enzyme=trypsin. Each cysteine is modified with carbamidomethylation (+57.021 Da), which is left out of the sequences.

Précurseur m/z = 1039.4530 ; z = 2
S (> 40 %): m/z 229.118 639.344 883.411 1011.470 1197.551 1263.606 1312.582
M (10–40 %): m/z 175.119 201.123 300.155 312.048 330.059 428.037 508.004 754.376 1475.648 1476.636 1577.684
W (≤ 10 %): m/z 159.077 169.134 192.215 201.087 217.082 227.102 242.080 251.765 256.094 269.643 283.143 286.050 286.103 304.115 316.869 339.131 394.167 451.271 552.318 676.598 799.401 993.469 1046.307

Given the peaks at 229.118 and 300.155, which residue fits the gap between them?
The match is alanine (A): gap 71.037, residue mass 71.037.

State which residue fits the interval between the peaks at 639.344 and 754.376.
The spacing of 115.032 matches aspartate (D), whose residue mass is 115.027.

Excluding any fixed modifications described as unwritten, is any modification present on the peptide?
No modification to report.

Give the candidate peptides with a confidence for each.
VEASDTYDWQEDSTYIR (0.99)

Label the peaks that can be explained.
ion	m/z
internal AS	159.08
y_1	175.12
internal EA	201.09
a_2	201.12
internal DT	217.08
b_2	229.12
internal SDT-H2O	286.10
b_3	300.16
internal SDT	304.12
y_3	451.27
y_4	552.32
y_5	639.34
y_6	754.38
y_7	883.41
y_8-H2O	993.47
y_8	1011.47
y_9	1197.55
y_10	1312.58
y_11	1475.65

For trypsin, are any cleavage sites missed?
None were missed.